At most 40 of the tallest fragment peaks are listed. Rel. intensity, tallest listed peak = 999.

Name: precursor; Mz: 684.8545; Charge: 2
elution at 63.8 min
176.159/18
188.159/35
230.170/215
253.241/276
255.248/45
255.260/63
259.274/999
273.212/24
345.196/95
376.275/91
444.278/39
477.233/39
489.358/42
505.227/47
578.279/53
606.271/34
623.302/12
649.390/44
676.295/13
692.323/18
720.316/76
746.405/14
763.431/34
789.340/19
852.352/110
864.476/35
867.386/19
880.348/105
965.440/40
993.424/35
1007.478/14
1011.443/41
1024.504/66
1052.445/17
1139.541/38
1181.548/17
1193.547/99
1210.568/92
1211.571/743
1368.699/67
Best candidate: (tmt)-DC(cam)TNC(cam)LK(tmt) (99%)
Molecular formula: C50[13C]8H99N13[15N]2O18S2
Backbone bonds with an ion: 6 of 6
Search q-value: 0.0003
Species: Mytilus galloprovincialis
Order not shown by the fragments: none
Fragment assignments: 230.17: cleaved tag, 852.35: a5, 880.35: b5, 345.20: b1, 376.28: y1, 720.32: b4, 1368.70: precursor, 1024.50: y6, 578.28: a3, 505.23: b2, 649.39: y3, 489.36: y2, 965.44: a6, 477.23: a2, 864.48: y5, 993.42: b6, 763.43: y4, 606.27: b3, 692.32: a4, 1007.48: y6-NH3, 746.41: y4-NH3

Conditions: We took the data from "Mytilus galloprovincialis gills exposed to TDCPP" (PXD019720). Derived from Mytilus galloprovincialis. Sample conditions: run type: fraction series; material: gills; mixed conditions: control, solvent control (acetone) and TDCPP 10 µg/L at 7 and 28 days; extract: high pH reversed-phase peptide fraction; fraction: fraction 4. The digesting enzyme was trypsin. Instrument = LTQ Orbitrap Elite.